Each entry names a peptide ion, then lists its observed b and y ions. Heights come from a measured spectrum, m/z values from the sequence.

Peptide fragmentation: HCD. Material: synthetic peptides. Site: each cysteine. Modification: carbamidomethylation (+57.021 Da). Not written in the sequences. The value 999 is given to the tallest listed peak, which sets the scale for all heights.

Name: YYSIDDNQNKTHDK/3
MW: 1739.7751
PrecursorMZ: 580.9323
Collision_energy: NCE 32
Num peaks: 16
147.1128 220 y1
262.1397 180 y2
327.1339 100 b2
399.1987 80 y3
414.1660 40 b3
492.7465 120 y8^2
500.2463 100 y4
550.2599 100 y9^2
607.7734 240 y10^2
628.3413 40 y5
664.3155 140 y11^2
707.8315 999 y12^2
742.3842 60 y6
789.3632 210 y13^2
984.4857 50 y8
1214.5397 120 y10

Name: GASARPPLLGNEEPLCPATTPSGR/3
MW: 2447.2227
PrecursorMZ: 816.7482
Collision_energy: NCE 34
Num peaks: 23
129.0659 20 b2
175.1190 180 y1
216.0979 60 b3
393.7089 60 y8^2
416.2252 190 y4
443.2361 200 b5
473.7242 40 y9^2
517.2729 80 y5
578.7926 60 y11^2
618.3206 160 y6
689.3577 110 y7
750.4257 130 b8
786.4105 999 y8
863.5098 120 b9
920.5312 70 b10
946.4411 280 y9
1034.5741 90 b11
1059.5251 100 y10
1156.5779 440 y11
1163.6167 110 b12
1285.6205 40 y12
1292.6593 350 b13
1502.7961 50 b15

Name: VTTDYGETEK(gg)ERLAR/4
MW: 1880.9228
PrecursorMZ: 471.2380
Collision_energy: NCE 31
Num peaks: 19
175.1190 50 y1
201.1234 180 b2
322.6956 20 y5^2
359.2401 20 y3
372.8755 50 y8^3
417.1980 60 b4
443.7645 180 y6^2
489.2513 70 y11^3
508.2858 240 y7^2
515.3412 20 y4
527.5936 20 y12^3
558.8096 739 y8^2
561.2762 40 y13^3
623.3309 280 y9^2
637.2828 20 b6
651.8417 999 y10^2
733.3734 839 y11^2
790.8868 659 y12^2
841.4106 80 y13^2

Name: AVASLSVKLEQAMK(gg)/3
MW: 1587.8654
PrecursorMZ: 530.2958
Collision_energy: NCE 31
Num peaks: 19
131.0815 30 y1^2
171.1128 769 b2
242.1499 150 b3
261.1557 999 y1
329.1819 60 b4
392.1962 420 y2
463.2333 180 y3
481.2604 40 y7^2
574.3106 130 y9^2
591.2919 60 y4
630.8527 90 y10^2
674.3687 160 y11^2
709.8872 350 y12^2
720.3345 50 y5
759.4214 40 y13^2
833.4186 80 y6
961.5135 170 y7
1060.5819 70 y8
1147.6140 90 y9

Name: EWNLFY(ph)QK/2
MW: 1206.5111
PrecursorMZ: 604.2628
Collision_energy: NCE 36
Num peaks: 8
147.1128 120 y1
275.1714 220 y2
316.1292 140 b2
430.1721 100 b3
518.2010 889 y3
665.2695 999 y4
778.3535 380 y5
892.3964 300 y6

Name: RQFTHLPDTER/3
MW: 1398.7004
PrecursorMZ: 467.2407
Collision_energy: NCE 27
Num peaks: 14
175.1190 50 y1
309.1481 240 y5^2
335.6746 639 b5^2
365.6901 40 y6^2
392.2166 170 b6^2
405.2092 130 y3
432.2354 20 b3
498.2565 20 b8^2
520.2361 70 y4
533.2831 150 b4
617.2889 999 y5
670.3420 390 b5
730.3730 80 y6
783.4260 80 b6

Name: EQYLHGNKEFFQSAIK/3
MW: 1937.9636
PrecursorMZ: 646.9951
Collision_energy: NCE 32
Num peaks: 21
147.1128 879 y1
258.1085 509 b2
260.1969 320 y2
331.2340 80 y3
418.2660 340 y4
421.1718 140 b3
534.2559 70 b4
546.3246 220 y5
549.3031 100 y9^2
634.8353 260 y11^2
671.3148 80 b5
693.3930 539 y6
703.3647 999 y12^2
728.3362 50 b6
759.9068 180 y13^2
840.4614 679 y7
841.4385 909 y14^2
905.4678 70 y15^2
969.5040 300 y8
1097.5990 40 y9
1268.6633 160 y11

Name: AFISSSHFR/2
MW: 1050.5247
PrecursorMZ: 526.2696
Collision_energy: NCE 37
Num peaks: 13
175.1190 170 y1
219.1128 340 b2
273.6428 30 y4^2
317.1588 30 y5^2
322.1874 50 y2
332.1969 20 b3
360.6748 80 y6^2
417.2169 30 y7^2
459.2463 60 y3
633.3104 250 y5
720.3423 999 y6
833.4265 450 y7
980.4948 10 y8

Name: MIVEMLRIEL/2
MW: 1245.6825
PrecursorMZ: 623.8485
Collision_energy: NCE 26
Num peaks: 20
132.1019 40 y1
245.1318 490 b2
261.1445 20 y2
344.2002 100 b3
374.2286 20 y3
437.2379 30 b7^2
473.2428 60 b4
493.7799 20 b8^2
501.7863 70 y8^2
530.3297 100 y4
558.3012 60 b9^2
604.2833 40 b5
643.4138 130 y5
717.3674 10 b6
774.4542 270 y6
873.4685 80 b7
903.4968 519 y7
986.5526 90 b8
1002.5652 999 y8
1115.6493 110 y9

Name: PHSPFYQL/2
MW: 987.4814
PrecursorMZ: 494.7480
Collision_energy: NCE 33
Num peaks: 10
132.1019 320 y1
235.1190 759 b2
260.1605 80 y2
283.6397 50 b5^2
322.1510 290 b3
365.1714 50 b6^2
419.2037 50 b4
566.2722 999 b5
729.3355 250 b6
857.3940 70 b7

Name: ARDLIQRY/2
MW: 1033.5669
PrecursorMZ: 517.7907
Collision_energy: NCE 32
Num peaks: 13
182.0812 200 y1
228.1455 210 b2
338.1823 160 y2
343.1725 420 b3
427.2538 619 b7^2
456.2565 290 b4
466.2408 400 y3
482.2722 100 y7^2
569.3406 879 b5
579.3250 340 y4
692.4090 569 y5
697.3992 450 b6
807.4359 999 y6

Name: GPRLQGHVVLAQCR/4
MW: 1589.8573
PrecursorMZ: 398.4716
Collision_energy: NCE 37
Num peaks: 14
175.1190 160 y1
311.1826 20 b3
335.1496 280 y2
373.7025 999 y6^2
423.2367 470 y7^2
463.2082 240 y3
472.7749 120 b9^2
529.3169 10 b10^2
534.2453 110 y4
552.3253 60 b5
609.3467 150 b6
647.3293 20 y5
746.3978 260 y6
845.4662 30 y7

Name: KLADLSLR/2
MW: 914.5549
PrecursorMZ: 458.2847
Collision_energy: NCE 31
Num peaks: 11
175.1190 80 y1
242.1863 50 b2
271.1708 20 b5^2
288.2030 20 y2
313.2234 20 b3
375.2350 50 y3
428.2504 20 b4
488.3191 340 y4
603.3461 190 y5
674.3832 999 y6
787.4672 729 y7

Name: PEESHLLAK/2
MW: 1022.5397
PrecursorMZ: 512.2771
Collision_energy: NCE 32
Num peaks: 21
147.1128 649 y1
218.1499 659 y2
227.1026 839 b2
290.6217 120 b5^2
331.2340 280 y3
347.1638 390 b6^2
356.1452 240 b3
399.2294 40 y7^2
403.7058 240 b7^2
439.2243 150 b8^2
443.1772 70 b4
444.3181 210 y4
463.7507 120 y8^2
580.2361 330 b5
581.3770 120 y5
668.4090 380 y6
693.3203 559 b6
797.4516 999 y7
806.4043 270 b7
877.4414 210 b8
926.4942 989 y8